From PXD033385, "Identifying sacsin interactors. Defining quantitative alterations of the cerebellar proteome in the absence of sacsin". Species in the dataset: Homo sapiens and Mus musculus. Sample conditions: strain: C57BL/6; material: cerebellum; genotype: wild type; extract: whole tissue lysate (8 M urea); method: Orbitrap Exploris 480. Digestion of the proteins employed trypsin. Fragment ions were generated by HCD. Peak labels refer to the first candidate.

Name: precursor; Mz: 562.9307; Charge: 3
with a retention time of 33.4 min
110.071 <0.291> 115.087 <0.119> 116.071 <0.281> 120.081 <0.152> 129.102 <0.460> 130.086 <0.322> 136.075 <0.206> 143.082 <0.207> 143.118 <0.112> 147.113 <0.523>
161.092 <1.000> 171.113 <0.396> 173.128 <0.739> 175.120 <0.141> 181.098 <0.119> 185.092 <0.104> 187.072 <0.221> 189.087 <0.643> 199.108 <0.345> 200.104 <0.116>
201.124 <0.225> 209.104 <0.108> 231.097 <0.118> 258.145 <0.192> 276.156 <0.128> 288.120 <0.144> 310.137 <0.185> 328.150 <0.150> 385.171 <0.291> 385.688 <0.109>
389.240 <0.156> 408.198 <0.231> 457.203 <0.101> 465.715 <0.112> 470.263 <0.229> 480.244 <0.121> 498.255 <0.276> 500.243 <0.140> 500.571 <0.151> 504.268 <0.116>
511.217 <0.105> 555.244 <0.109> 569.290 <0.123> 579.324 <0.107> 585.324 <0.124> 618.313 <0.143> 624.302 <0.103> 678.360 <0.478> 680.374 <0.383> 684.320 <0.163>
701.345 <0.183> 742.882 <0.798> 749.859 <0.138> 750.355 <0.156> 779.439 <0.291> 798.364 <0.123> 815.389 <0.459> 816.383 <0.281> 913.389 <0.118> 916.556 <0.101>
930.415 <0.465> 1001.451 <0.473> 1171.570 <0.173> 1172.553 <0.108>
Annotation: y1 +K = 147.113; y2 +E = 276.156; y3 +L = 389.240; y4 +D = 504.268; y5 +N = 618.313; y6 +T(-18.01) = 701.345; y7 +N = 815.389; y7 2+ = 408.198; y8 +D = 930.415; y8 2+ = 465.715; y9 +A = 1001.451; y11 +GL = 1171.570; y14 2+ +PTE = 749.859; y14 3+ = 500.243; b2 +TS = 189.087; y1-H2O = 129.102; y1-NH3 = 130.086; y6-NH3 = 684.320; y7-NH3 = 798.364; y8-NH3 = 913.389; y8-NH3 2+ = 457.203; b6-H2O = 555.244; a2 = 161.092; a3 = 258.145; int(TEG) = 288.120; int(PTE) = 328.150; int(PTEG) = 385.171; int(PTEGL) = 498.255; int(PTEGLA) = 569.290; y14 2+ isotope = 750.355
Interpretation: TSPTEGLADNT(-18.01)NDLEK
Reliability: high
Close rivals: none in contention
Calculated monoisotopic mass: 1685.7744 Da; Error: -2.5 ppm; Share of listed intensity explained: 50%; Precursor neutral mass: 1685.770 Da